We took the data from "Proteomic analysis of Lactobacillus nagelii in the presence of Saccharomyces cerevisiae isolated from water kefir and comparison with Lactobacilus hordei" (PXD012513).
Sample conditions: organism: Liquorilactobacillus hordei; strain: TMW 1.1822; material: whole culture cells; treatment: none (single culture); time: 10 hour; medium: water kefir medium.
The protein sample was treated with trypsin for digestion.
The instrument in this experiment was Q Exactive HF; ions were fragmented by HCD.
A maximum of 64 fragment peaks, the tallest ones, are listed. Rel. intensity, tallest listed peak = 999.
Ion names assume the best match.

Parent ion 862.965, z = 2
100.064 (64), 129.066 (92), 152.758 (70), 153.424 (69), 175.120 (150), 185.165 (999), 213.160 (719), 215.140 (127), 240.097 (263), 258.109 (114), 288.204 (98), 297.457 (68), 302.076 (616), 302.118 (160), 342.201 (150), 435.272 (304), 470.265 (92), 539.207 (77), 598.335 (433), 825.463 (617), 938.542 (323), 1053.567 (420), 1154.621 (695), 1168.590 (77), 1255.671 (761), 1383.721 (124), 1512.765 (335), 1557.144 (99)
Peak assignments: {"y1 +R": 175.12, "y2 +I": 288.20, "y3 +F": 435.27, "y4 +Y": 598.34, "y6 +NL": 825.46, "y7 +I": 938.54, "y8 +D": 1053.57, "y9 +T": 1154.62, "y10 +T": 1255.67, "y11 +Q": 1383.72, "y12 +E": 1512.77, "b2 +LV": 213.16, "b3 +E": 342.20, "b4 +Q": 470.27, "a2": 185.17, "internal EQ-H2O": 240.10, "internal EQ": 258.11}
Candidate peptides:
1. LVEQTTDINLYFIR	99%
Intensity explained: 81% | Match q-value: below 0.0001 | Observed mass: 1723.915 Da | Stretches of unproven order: L1-V2, N9-L10